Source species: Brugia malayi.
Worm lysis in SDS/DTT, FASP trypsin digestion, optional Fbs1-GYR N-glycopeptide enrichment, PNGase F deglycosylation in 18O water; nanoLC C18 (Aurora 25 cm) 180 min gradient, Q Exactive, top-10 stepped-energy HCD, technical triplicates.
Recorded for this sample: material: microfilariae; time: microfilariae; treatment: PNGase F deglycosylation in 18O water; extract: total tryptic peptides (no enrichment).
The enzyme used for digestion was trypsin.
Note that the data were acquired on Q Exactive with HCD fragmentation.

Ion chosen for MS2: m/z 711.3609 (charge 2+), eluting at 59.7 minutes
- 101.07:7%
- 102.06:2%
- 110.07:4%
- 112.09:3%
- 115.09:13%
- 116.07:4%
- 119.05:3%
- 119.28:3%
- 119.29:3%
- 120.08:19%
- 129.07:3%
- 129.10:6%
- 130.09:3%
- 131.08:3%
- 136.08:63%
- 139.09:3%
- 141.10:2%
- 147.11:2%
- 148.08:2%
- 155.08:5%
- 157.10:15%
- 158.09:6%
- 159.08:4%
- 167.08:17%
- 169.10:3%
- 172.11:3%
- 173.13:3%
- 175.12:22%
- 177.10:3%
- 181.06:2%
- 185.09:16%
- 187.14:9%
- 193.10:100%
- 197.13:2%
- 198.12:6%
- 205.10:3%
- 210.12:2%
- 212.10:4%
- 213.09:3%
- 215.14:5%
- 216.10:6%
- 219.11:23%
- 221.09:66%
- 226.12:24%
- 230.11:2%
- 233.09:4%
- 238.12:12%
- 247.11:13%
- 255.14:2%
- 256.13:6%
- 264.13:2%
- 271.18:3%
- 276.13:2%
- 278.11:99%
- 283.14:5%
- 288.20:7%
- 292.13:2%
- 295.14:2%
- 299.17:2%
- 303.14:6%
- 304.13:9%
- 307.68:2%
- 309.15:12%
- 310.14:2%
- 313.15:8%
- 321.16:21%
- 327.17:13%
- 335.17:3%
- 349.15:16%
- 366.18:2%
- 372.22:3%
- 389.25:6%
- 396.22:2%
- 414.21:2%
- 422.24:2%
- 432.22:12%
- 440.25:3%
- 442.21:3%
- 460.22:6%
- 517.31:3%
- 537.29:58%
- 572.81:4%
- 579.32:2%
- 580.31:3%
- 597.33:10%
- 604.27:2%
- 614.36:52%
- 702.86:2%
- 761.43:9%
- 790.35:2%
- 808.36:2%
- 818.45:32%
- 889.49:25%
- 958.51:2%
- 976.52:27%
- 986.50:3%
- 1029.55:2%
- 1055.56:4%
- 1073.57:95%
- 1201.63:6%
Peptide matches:
* GYGAPSAGFPQTIR (confidence 0.99)
Mods: none; Formula: C64H96N18O19; Mass error: -1.9 ppm; Share of listed intensity explained: 85%; Protein match: DUF1768 domain-containing protein (Bm9204, A0A4E9F275); Residues: 351-364; Organism: Brugia malayi; Precursor neutral mass: 1420.707 Da; Order not fixed by the main ion series: G1-Y2
Peaks accounted for:
immonium Q 101.07
immonium R-NH3 112.09
immonium F 120.08
GA internal 129.07
SA-CO internal 131.08
immonium Y 136.08
AP-CO internal 141.10
PS-CO internal 157.10
y1-NH3 158.09
SA internal 159.08
PS-H2O internal 167.08
AP internal 169.10
y1 175.12
GF-CO internal 177.10
PS internal 185.09
TI-CO internal 187.14
a2 193.10
TI-H2O internal 197.13
PQ-CO internal 198.12
GF internal 205.10
QT-H2O internal 212.10
TI internal 215.14
SAG internal 216.10
b2 221.09
PQ internal 226.12
QT internal 230.11
APS-H2O internal 238.12
APS internal 256.13
y2-NH3 271.18
AGF internal 276.13
b3 278.11
y2 288.20
YGA internal 292.13
PQT-H2O internal 309.15
GAPS internal 313.15
a4 321.16
PQT internal 327.17
b4 349.15
y3-NH3 372.22
y3 389.25
PQTI internal 440.25
PSAGF internal 460.22
y4 517.31
y10^2 537.29
y11^2 572.81
y5-NH3 597.33
b7 604.27
y5 614.36
y6 761.43
b9-H2O 790.35
b9 808.36
y7 818.45
y8 889.49
y9-H2O 958.51
y9 976.52
y10-H2O 1055.56
y10 1073.57
y12 1201.63